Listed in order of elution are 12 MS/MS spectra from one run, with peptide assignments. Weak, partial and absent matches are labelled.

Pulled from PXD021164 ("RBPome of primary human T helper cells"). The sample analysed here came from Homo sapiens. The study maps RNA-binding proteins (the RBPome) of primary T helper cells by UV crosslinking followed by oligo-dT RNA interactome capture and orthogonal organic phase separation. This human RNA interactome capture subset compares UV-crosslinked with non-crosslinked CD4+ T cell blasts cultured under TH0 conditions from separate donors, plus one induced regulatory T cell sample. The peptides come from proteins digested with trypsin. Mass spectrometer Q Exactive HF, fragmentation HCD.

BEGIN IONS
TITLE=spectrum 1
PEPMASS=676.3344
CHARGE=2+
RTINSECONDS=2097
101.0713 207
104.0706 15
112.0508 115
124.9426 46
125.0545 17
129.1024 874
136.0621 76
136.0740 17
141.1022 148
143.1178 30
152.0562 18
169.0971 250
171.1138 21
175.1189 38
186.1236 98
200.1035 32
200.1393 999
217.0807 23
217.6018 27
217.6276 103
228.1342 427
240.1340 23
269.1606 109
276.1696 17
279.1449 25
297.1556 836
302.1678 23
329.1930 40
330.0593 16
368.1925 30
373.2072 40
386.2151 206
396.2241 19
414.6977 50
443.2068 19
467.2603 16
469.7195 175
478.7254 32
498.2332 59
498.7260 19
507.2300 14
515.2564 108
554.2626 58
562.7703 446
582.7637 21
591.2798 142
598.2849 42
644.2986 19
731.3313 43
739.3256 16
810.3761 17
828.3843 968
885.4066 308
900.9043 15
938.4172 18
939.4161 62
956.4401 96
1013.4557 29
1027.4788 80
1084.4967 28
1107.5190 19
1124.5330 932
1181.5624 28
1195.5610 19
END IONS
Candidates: no peptide assigned

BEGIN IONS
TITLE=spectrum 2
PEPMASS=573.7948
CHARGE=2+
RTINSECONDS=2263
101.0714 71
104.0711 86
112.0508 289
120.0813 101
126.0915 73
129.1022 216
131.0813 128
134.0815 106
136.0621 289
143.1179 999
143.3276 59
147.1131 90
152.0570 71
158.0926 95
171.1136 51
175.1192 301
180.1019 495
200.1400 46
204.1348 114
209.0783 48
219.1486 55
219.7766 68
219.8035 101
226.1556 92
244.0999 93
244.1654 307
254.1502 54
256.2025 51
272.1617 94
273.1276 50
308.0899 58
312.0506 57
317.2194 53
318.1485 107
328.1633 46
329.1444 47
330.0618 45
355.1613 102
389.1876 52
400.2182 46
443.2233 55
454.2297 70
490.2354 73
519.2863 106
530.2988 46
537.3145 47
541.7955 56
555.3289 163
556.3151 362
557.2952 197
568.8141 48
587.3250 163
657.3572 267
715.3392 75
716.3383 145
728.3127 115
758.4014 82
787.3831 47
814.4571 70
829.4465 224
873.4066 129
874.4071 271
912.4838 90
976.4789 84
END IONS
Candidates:
- (cam)-IM(ox)ATPEQVGK (90%)
Assignments:
147.1131 → y1
204.1348 → y2
657.3572 → y6
758.4014 → y7
829.4465 → y8
976.4789 → y9
171.1136 → b1
318.1485 → b2
389.1876 → b3
490.2354 → b4
716.3383 → b6
129.1022 → y1-H2O
912.4838 → y9-CH4SO
254.1502 → b2-CH4SO
143.1179 → a1
541.7955 → p-CH4SO^2
355.1613 → int. PEQ
454.2297 → int. PEQV
101.0714 → Q immonium

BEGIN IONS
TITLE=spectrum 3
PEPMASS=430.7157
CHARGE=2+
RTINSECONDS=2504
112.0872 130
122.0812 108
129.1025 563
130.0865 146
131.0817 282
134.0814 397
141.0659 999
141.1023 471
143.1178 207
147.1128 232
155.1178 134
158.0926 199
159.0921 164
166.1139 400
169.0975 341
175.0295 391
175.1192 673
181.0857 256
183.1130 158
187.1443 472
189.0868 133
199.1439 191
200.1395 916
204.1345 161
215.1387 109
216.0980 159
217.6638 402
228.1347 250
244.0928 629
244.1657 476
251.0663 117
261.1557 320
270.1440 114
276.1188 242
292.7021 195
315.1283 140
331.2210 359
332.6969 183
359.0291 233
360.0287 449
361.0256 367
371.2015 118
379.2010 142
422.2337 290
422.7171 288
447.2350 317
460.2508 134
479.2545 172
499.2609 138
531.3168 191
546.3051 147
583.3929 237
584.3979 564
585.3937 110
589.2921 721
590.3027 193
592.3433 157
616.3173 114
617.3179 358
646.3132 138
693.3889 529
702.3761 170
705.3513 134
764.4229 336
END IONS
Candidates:
- (cam)-ADAVWNK (25%)
- AD(cam)AVWNK (15%)
Assignments, assuming the first:
147.1128 → y1
261.1557 → y2
447.2350 → y3
546.3051 → y4
244.0928 → b2
315.1283 → b3
129.1025 → y1-H2O
130.0865 → y1-NH3
216.0980 → a2
159.0921 → W immonium

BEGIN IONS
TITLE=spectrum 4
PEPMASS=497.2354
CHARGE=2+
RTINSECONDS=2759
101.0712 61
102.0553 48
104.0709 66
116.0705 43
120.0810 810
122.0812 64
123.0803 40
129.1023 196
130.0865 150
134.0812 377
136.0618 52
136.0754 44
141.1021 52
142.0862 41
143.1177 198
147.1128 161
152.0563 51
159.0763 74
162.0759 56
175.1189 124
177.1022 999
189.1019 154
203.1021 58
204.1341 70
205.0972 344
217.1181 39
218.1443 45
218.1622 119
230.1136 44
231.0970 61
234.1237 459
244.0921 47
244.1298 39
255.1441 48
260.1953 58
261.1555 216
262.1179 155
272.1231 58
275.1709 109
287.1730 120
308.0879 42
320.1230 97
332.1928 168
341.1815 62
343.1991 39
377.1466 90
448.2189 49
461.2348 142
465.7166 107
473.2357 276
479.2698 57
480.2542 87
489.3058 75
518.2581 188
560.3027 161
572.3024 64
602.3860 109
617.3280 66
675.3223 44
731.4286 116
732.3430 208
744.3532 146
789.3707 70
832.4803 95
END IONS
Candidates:
- GFGDVGEAKGG (99%)
Assignments:
261.1555 → y3
332.1928 → y4
461.2348 → y5
518.2581 → y6
617.3280 → y7
732.3430 → y8
789.3707 → y9
205.0972 → b2
262.1179 → b3
377.1466 → b4
244.1298 → y3-NH3
177.1022 → a2
234.1237 → a3
272.1231 → int. GDV
320.1230 → int. FGD
102.0553 → E immonium
120.0810 → F immonium

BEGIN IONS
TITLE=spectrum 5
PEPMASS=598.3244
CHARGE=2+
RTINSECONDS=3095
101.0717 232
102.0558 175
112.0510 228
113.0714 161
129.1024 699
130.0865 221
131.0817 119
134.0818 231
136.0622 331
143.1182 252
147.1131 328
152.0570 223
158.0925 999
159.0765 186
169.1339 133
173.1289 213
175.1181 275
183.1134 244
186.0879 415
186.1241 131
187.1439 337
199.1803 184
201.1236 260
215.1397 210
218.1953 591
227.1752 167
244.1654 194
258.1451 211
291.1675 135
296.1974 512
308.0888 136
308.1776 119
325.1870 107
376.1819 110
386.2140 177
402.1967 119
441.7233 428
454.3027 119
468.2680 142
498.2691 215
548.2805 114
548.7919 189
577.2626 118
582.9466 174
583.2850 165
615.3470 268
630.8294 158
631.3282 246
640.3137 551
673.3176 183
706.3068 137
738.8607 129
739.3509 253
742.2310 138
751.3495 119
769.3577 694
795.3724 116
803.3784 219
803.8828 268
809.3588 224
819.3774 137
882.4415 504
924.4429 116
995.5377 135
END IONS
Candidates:
- VTLLEGDH(cam)VR (70%)
Assignments:
175.1181 → y1
468.2680 → y3
583.2850 → y4
640.3137 → y5
769.3577 → y6
882.4415 → y7
441.7233 → y7^2
995.5377 → y8
498.2691 → y8^2
548.7919 → y9^2
201.1236 → b2
158.0925 → y1-NH3
751.3495 → y6-H2O
376.1819 → y6-H2O^2
183.1134 → b2-H2O
296.1974 → b3-H2O
173.1289 → a2
102.0558 → E immonium

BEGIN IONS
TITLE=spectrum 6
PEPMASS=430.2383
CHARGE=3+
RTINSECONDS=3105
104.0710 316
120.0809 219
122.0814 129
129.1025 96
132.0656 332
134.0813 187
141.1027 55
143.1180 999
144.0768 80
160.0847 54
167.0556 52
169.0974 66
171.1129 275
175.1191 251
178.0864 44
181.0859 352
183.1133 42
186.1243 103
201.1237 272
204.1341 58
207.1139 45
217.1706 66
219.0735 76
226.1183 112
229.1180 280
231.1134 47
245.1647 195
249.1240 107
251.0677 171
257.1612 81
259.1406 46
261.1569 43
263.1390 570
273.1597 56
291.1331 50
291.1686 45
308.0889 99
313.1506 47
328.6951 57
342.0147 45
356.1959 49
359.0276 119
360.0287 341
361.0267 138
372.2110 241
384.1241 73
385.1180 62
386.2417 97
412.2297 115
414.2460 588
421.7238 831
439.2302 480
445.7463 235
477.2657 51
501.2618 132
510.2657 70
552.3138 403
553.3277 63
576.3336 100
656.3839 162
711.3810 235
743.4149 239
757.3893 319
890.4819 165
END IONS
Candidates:
- GIVEFSGK(cam)PAAR (75%)
Assignments:
175.1191 → y1
414.2460 → y4
656.3839 → y6
328.6951 → y6^2
743.4149 → y7
372.2110 → y7^2
890.4819 → y8
445.7463 → y8^2
510.2657 → y9^2
171.1129 → b2
501.2618 → y9-H2O^2
143.1180 → a2
120.0809 → F immonium

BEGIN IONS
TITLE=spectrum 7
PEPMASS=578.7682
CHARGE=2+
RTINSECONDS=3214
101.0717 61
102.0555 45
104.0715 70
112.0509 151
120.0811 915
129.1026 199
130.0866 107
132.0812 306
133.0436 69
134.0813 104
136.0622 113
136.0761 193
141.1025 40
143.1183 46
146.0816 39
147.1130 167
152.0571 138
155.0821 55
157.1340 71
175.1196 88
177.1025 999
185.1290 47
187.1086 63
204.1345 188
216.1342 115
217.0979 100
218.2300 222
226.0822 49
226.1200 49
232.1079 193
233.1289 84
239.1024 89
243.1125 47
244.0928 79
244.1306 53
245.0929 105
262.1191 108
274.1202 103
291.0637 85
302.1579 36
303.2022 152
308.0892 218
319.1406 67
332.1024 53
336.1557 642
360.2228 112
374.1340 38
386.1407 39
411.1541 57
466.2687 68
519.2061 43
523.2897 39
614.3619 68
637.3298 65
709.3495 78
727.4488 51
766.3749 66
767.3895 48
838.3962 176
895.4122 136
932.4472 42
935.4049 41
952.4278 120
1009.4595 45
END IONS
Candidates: no reliable match

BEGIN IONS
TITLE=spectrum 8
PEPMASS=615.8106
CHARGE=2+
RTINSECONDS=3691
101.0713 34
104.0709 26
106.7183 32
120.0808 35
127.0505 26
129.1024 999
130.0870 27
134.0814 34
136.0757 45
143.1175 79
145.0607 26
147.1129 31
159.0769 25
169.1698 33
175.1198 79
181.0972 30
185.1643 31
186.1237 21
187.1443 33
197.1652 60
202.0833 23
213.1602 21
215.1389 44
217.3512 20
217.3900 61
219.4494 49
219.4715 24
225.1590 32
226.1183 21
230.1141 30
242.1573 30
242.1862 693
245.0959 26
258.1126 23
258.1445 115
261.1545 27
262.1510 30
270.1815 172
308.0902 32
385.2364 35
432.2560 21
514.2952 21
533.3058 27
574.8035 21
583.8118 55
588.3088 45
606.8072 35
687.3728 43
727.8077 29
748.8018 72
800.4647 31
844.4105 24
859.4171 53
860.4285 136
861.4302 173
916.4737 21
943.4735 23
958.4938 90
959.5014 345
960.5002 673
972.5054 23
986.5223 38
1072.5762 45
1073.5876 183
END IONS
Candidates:
- M(ox)PGELVLE(cam)NR (35%)
Assignments:
175.1198 → y1
588.3088 → y4
687.3728 → y5
800.4647 → y6
986.5223 → y8
245.0959 → b2
181.0972 → b2-CH4SO
583.8118 → p-CH4SO^2
606.8072 → p-H2O^2

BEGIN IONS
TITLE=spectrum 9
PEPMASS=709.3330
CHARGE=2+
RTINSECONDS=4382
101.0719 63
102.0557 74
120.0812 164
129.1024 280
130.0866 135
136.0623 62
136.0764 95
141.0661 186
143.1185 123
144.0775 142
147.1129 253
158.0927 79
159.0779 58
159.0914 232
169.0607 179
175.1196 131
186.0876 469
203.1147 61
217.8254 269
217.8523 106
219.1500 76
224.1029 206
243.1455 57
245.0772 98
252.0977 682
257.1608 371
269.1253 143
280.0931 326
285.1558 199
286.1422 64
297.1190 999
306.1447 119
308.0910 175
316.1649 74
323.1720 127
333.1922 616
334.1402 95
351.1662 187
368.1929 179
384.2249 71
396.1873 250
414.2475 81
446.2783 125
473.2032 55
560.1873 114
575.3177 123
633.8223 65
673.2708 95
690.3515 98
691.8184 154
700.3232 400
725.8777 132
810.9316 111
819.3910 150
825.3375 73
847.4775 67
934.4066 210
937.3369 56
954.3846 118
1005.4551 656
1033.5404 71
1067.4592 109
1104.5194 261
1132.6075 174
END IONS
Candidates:
- (cam)-QQVADEDEIWK (75%)
Assignments:
147.1129 → y1
333.1922 → y2
446.2783 → y3
575.3177 → y4
690.3515 → y5
819.3910 → y6
934.4066 → y7
1005.4551 → y8
1104.5194 → y9
186.0876 → b1
129.1024 → y1-H2O
130.0866 → y1-NH3
316.1649 → y2-NH3
297.1190 → b2-NH3
396.1873 → b3-NH3
825.3375 → b7-H2O
954.3846 → b8-H2O
1067.4592 → b9-H2O
158.0927 → a1
700.3232 → p-H2O^2
245.0772 → int. DE
286.1422 → int. VAD
101.0719 → Q immonium
102.0557 → E immonium
159.0914 → W immonium

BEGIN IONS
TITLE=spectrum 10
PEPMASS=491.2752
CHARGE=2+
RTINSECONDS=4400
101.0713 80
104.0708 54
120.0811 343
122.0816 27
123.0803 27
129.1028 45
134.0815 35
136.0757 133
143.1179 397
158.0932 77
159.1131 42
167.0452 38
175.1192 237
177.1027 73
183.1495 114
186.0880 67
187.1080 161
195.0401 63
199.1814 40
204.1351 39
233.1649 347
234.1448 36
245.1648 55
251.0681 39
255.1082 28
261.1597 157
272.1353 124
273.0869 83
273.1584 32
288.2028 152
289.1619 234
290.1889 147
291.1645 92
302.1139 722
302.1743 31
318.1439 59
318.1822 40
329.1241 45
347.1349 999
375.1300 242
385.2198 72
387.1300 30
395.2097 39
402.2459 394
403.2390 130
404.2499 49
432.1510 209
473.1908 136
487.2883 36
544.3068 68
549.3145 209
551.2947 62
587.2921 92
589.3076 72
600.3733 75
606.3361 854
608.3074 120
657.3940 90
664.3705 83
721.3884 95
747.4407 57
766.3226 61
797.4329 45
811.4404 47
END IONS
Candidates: none found

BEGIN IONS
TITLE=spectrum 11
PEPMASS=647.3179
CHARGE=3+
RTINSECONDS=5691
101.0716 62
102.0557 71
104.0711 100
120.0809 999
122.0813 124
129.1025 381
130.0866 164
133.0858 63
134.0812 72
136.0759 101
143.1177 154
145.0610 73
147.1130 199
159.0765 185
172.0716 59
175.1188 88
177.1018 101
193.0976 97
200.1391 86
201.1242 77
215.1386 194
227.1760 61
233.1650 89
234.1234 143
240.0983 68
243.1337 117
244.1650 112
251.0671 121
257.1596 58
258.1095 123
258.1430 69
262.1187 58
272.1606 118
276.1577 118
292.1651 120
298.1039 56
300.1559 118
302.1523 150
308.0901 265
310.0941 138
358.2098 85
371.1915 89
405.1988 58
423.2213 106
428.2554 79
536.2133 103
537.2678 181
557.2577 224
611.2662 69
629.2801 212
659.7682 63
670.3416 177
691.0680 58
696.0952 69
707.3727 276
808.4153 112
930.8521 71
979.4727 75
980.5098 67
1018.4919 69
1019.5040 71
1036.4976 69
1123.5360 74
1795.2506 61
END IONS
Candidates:
- LEQE(cam)LFSGGNTGINFEK (55%)
- (cam)-LEQELFSGGNTGINFEK (15%)
Assignments, assuming the first:
147.1130 → y1
276.1577 → y2
423.2213 → y3
537.2678 → y4
707.3727 → y6
808.4153 → y7
979.4727 → y9
1036.4976 → y10
1123.5360 → y11
243.1337 → b2
371.1915 → b3
557.2577 → b4
670.3416 → b5
1018.4919 → b9
129.1025 → y1-H2O
130.0866 → y1-NH3
258.1430 → y2-H2O
215.1386 → a2
145.0610 → int. SG
159.0765 → int. TG
172.0716 → int. GN
234.1234 → int. NF-CO
240.0983 → int. EQ-H2O
258.1095 → int. EQ
262.1187 → int. NF
272.1606 → int. TGI
300.1559 → int. E(cam)L
101.0716 → Q immonium
102.0557 → E immonium
120.0809 → F immonium
1019.5040 → b9 M+1

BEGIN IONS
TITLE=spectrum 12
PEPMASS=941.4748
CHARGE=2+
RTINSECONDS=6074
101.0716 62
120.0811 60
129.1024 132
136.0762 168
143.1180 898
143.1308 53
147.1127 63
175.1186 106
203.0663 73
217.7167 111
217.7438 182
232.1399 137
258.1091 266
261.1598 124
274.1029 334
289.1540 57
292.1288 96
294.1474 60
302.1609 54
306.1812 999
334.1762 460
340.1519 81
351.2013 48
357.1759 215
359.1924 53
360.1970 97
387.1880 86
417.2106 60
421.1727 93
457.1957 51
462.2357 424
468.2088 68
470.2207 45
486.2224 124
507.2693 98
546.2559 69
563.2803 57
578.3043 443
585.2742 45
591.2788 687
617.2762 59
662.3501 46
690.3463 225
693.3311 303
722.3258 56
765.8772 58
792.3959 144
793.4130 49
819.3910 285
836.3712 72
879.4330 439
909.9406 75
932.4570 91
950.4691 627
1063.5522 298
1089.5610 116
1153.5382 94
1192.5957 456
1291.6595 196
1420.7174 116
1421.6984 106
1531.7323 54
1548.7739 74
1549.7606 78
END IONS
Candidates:
- (cam)-LYQEVEIASVDAFQGR (75%)
Assignments:
175.1186 → y1
232.1399 → y2
360.1970 → y3
507.2693 → y4
578.3043 → y5
693.3311 → y6
792.3959 → y7
879.4330 → y8
950.4691 → y9
1063.5522 → y10
1192.5957 → y11
1291.6595 → y12
1420.7174 → y13
1548.7739 → y14
334.1762 → b2
462.2357 → b3
591.2788 → b4
690.3463 → b5
819.3910 → b6
1531.7323 → y14-NH3
765.8772 → y14-H2O^2
143.1180 → a1
306.1812 → a2
563.2803 → a4
662.3501 → a5
258.1091 → int. QE
292.1288 → int. YQ
357.1759 → int. QEV
421.1727 → int. YQE
486.2224 → int. QEVE
101.0716 → Q immonium
120.0811 → F immonium
136.0762 → Y immonium